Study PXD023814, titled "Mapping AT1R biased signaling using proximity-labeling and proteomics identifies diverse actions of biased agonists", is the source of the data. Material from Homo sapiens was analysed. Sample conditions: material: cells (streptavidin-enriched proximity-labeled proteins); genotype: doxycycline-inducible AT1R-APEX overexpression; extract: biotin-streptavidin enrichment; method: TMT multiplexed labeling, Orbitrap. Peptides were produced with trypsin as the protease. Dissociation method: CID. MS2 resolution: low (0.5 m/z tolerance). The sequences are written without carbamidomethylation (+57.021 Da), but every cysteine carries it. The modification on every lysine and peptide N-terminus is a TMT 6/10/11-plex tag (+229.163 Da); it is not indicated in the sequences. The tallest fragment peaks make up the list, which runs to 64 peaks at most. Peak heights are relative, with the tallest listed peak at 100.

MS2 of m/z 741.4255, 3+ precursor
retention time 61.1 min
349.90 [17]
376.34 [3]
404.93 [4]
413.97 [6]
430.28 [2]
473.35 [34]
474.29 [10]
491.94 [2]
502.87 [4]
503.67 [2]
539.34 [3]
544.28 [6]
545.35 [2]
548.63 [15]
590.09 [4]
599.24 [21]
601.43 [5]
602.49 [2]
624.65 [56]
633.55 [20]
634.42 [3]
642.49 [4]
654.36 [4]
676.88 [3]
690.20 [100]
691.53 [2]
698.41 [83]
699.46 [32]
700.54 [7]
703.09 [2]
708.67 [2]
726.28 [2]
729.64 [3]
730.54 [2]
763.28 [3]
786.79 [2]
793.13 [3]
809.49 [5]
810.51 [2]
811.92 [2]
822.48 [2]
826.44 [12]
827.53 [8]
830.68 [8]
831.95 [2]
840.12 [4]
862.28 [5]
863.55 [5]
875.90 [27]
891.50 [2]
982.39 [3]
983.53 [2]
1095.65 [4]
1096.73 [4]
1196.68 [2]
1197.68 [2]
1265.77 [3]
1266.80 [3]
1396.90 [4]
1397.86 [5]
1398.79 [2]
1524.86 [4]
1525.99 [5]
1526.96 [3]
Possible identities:
#1 PLVDPACITSIQPGAPK	0.99
Modified residues: only the fixed ones | Elemental formula: C94[13C]8H170N22[15N]2O28S | Monoisotopic mass: 2221.2546 Da | Mass error: +0.0 ppm | Matched intensity: 74% | Cleavages seen: 13 of 16 | Protein's organism: Homo sapiens | Order taken from the database: P1-V3, P5-A6
Explained peaks:
- y5++, 349.90
- y1, 376.34
- y2, 473.35
- y2 iso1, 474.29
- b3, 539.34
- y3, 544.28
- y3 iso1, 545.35
- b8++, 548.63
- b9++, 599.24
- y4, 601.43
- y4 iso1, 602.49
- b10-H2O++, 633.55
- b10++, 642.49
- b4, 654.36
- b11-H2O++, 690.20
- y5, 698.41
- y5 iso1, 699.46
- y6-NH3, 809.49
- y6-NH3 iso1, 810.51
- b6, 822.48
- y6, 826.44
- y6 iso1, 827.53
- b14++, 840.12
- b15++, 875.90
- b7, 982.39
- b7 iso1, 983.53
- b8, 1095.65
- b9, 1196.68
- b10-H2O, 1265.77
- b11, 1396.90
- b12, 1524.86
- b12 iso1, 1525.99